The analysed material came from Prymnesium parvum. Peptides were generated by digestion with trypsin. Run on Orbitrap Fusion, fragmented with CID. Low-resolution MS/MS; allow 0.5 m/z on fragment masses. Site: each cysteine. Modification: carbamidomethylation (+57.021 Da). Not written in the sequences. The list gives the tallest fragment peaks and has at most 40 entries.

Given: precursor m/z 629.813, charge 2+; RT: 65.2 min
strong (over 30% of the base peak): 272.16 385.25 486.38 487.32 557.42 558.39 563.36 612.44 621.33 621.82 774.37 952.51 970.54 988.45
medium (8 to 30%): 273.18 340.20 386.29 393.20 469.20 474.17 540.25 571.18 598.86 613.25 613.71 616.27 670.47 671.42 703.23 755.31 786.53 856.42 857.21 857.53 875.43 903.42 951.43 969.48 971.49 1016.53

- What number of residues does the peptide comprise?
  Its length is 12 residues.

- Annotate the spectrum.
  272.16,y2 +PR
385.25,y3 +I
486.38,y4 +T
557.42,y5 +A
670.47,y6 +L
393.20,y7(2+) +D
474.17,b5
469.20,y4-NH3
540.25,y5-NH3
571.18,b6-H2O
755.31,b8-H2O
969.48,b10-H2O
856.42,y8 or b9-H2O

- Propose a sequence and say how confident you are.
  1. EDSAADLATIPR [99%]

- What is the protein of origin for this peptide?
  Peptidase M16C associated domain-containing protein (AB1Y20_010073, A0AB34K3E1), residues 571 to 582.

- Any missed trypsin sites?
  Missed sites: 0.

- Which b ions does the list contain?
  b5.

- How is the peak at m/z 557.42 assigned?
  Peak at m/z 557.42, assigned y5: the last 5 residues (ATIPR), charge 1+.